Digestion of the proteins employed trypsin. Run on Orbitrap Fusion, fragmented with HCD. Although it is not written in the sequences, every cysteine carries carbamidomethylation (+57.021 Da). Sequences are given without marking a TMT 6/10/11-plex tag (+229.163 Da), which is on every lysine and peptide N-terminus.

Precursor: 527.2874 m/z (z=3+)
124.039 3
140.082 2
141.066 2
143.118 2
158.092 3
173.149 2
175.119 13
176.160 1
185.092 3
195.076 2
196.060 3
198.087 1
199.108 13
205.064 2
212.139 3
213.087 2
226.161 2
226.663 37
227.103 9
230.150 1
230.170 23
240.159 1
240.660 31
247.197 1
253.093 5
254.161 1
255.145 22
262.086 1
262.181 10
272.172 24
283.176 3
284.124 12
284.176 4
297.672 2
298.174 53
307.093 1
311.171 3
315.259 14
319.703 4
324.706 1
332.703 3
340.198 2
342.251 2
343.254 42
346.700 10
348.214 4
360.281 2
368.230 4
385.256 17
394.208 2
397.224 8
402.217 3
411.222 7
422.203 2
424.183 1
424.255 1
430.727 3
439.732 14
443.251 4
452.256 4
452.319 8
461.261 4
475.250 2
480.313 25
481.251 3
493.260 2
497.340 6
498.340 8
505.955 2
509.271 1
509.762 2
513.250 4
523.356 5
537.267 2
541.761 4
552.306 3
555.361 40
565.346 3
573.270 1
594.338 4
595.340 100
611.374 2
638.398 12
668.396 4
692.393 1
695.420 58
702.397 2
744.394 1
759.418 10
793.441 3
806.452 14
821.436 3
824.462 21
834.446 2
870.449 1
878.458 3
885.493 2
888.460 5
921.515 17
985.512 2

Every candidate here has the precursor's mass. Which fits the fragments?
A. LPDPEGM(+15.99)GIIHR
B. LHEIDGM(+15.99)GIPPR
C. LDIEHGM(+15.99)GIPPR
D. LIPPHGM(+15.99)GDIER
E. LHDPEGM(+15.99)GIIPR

Answer: E (LHDPEGM(+15.99)GIIPR).

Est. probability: 0.99
Marked peaks: 175.119 [y1]; 272.172 [y2]; 385.256 [y3]; 498.340 [y4]; 555.361 [y5]; 702.397 [y6]; 759.418 [y7]; 888.460 [y8]; 985.512 [y9]; 493.260 [y9 2+]; 343.254 [b1]; 480.313 [b2]; 240.660 [b2 2+]; 595.340 [b3]; 298.174 [b3 2+]; 692.393 [b4]; 346.700 [b4 2+]; 821.436 [b5]; 411.222 [b5 2+]; 878.458 [b6]; 439.732 [b6 2+]; 513.250 [b7 2+]; 541.761 [b8 2+]; 158.092 [y1-NH3]; 254.161 [y2-H2O]; 255.145 [y2-NH3]; 368.230 [y3-NH3]; 638.398 [y6-CH4SO]; 695.420 [y7-CH4SO]; 824.462 [y8-CH4SO]; 870.449 [y8-H2O]; 921.515 [y9-CH4SO]; 461.261 [y9-CH4SO 2+]; 402.217 [b5-H2O 2+]; 430.727 [b6-H2O 2+]; 315.259 [a1]; 452.319 [a2]; 793.441 [a5]; 505.955 [precursor-CH4SO 3+]; 185.092 [int(DP-CO)]; 199.108 [int(PE-CO)]; 205.064 [int(GM(+15.99))]; 213.087 [int(DP)]; 227.103 [int(PE)]; 253.093 [int(HD)]; 262.086 [int(GM(+15.99)G)]; 284.124 [int(PEG)]; 230.170 [whole tag]